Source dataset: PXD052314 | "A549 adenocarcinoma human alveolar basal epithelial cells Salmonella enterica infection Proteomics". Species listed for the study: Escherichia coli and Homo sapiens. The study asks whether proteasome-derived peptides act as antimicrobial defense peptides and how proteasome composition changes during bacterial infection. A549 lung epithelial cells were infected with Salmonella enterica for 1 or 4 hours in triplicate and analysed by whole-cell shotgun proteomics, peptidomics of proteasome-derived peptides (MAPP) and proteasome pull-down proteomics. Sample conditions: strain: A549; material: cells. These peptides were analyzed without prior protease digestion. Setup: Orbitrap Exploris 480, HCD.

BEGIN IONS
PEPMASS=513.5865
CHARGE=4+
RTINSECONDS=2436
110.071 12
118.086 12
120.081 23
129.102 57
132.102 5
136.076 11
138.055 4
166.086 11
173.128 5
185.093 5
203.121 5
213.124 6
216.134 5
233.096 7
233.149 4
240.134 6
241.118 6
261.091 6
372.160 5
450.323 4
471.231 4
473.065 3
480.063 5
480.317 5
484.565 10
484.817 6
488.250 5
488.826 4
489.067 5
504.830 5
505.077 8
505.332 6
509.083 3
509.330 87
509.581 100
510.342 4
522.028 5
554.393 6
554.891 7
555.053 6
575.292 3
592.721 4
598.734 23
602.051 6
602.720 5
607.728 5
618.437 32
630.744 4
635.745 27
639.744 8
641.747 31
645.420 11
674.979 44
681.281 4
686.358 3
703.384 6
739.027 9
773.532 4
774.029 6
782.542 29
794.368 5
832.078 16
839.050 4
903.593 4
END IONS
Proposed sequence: KEMVSKLKKPRRIILLV
Estimated probability: 99%
Monoisotopic mass: 2050.3177 Da
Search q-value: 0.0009
Source protein: 6-phosphogluconate dehydrogenase, decarboxylating (PGD, P52209)
Residues the ladder does not order: K9-L15
What each peak is: y1 at 118.086 | internal SK at 216.134 | internal EM-CO at 233.096 | b2-H2O at 240.134 | b2-NH3 at 241.118 | internal EM at 261.091 | b3-NH3 at 372.160 | y11(3+) at 450.323 | b4-NH3 at 471.231 | b4 at 488.250 | precursor-H2O(4+) at 509.083 | precursor-NH3(4+) at 509.330 | precursor-NH3(4+) isotope at 509.581 | y13(3+) at 522.028 | y9(2+) at 554.393 | y9(2+) isotope at 554.891 | y14(3+) at 555.053 | y15(3+) at 598.734 | b15(3+) at 607.728 | y10(2+) at 618.437 | y16(3+) at 641.747 | b16(3+) at 645.420 | y11(2+) at 674.979 | b6-NH3 at 686.358 | b6 at 703.384 | y12(2+) at 739.027 | y13-H2O(2+) at 773.532 | y13-NH3(2+) at 774.029 | y13(2+) at 782.542 | y14(2+) at 832.078